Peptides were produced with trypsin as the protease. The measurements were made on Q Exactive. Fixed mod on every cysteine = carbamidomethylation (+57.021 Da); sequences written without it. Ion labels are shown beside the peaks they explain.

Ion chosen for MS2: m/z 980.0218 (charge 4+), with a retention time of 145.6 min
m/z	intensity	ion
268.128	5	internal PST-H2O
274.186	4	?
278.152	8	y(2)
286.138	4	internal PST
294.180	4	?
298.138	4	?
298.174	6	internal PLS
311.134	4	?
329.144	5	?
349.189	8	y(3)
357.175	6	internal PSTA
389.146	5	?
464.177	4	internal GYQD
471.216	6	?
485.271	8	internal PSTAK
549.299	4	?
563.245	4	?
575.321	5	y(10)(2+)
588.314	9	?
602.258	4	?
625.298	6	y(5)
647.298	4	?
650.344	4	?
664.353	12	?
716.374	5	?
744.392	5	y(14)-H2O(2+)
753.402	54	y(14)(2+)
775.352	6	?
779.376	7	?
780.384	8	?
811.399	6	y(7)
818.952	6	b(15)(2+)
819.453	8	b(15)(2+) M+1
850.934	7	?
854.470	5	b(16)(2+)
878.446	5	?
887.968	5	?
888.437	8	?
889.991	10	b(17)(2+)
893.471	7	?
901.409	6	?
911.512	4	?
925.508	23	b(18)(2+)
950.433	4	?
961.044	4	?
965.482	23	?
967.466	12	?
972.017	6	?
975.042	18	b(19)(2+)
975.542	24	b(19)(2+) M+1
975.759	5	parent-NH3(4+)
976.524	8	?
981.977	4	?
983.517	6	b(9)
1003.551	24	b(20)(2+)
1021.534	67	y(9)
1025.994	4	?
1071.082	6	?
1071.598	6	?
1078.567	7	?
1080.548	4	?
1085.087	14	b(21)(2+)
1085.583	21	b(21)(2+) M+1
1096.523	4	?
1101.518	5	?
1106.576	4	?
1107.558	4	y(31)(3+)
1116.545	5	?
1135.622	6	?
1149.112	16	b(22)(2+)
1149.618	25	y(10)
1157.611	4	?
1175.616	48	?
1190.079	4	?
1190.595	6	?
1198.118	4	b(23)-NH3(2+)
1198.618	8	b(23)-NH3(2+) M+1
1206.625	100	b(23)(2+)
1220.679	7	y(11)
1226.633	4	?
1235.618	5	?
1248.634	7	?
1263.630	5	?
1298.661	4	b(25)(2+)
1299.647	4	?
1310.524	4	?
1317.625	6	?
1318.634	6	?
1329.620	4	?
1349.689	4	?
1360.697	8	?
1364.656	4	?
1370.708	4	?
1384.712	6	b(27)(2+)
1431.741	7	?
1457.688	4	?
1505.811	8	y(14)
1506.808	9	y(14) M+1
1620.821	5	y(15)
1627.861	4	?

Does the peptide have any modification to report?
No, there is none to report.

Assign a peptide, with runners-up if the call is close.
GVVDILDRDRLLAAEAAAVGYQDPSTAKPLSVFEAMK (secure)
Probable co-eluting peptide: QTLEILNNTGVDYDTFDILQDEEVR/3 at m/z 980.81, with 274.186: y(2) | 647.298: y(5) | 775.352: y(6) | 888.437: y(7) | 1116.545: y(9) | 1364.656: y(11)